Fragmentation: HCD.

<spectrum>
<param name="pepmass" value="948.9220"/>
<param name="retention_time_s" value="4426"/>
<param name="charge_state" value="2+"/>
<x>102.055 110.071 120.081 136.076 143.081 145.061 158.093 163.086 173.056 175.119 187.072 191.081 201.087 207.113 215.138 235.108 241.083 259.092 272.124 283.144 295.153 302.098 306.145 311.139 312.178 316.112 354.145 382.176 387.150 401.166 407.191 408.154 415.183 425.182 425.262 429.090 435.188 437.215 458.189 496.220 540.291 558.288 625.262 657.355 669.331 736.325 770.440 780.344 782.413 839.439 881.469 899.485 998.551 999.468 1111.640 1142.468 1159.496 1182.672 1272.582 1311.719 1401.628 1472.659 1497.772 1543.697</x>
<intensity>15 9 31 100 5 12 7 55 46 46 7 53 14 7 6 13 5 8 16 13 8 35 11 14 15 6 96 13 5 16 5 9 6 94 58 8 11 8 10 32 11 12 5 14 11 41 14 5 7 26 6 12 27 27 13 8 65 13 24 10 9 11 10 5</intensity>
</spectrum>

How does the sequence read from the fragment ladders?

Charge 2+ and m/z 948.9220 put the neutral mass of the precursor at 1895.829 Da.

y ladder, read from the C-terminal end, beginning with water plus a proton (19.018):
y1 175.119: +156.101 = R
y2 312.178: +137.059 = H
y3 425.262: +113.084 = L/I
y4 540.291: +115.029 = D
y5 669.331: +129.040 = E
y6 782.413: +113.082 = L/I
y7 839.439: +57.026 = G
y8 999.468: +160.029 = C(+57.02)
y9 1159.496: +160.028 = C(+57.02)
y10 1272.582: +113.086 = L/I
y11 1401.628: +129.046 = E
y12 1472.659: +71.031 = A
y13 1543.697: +71.038 = A
Gap from the last y ion to MH+: 353.14 = a gap of unknown composition

b ladder (N-terminus first), start = proton (1.007):
b1 191.081: +190.074 = F with the terminal +43.01
b2 354.145: +163.064 = Y
b3 425.182: +71.037 = A
b4 496.220: +71.038 = A
b5 625.262: +129.042 = E

Peptide matched to the spectrum: (+43.01)-FYAAEIC(+57.02)C(+57.02)GLEDLHR, computed mass 1895.829 Da. The mass differences alone cannot distinguish L from I.

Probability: 99%
Assigned peaks:
136.076: imm. Y
354.145: b2
425.182: b3
1159.496: y9
425.262: y3
163.086: a1
191.081: b1
175.119: y1
496.220: b4
120.081: imm. F
999.468: y8
839.439: y7
1272.582: y10
272.124: int. AAE
102.055: imm. E
312.178: y2
201.087: int. AE
235.108: int. YA
435.188: int. YAAE
306.145: int. YAA
1472.659: y12
540.291: y4
669.331: y5
1401.628: y11
110.071: imm. H
1142.468: y9-NH3
295.153: y2-NH3
782.413: y6
207.113: int. YA-CO
158.093: y1-NH3
415.183: int. GLED
1543.697: y13
143.081: int. AA
625.262: b5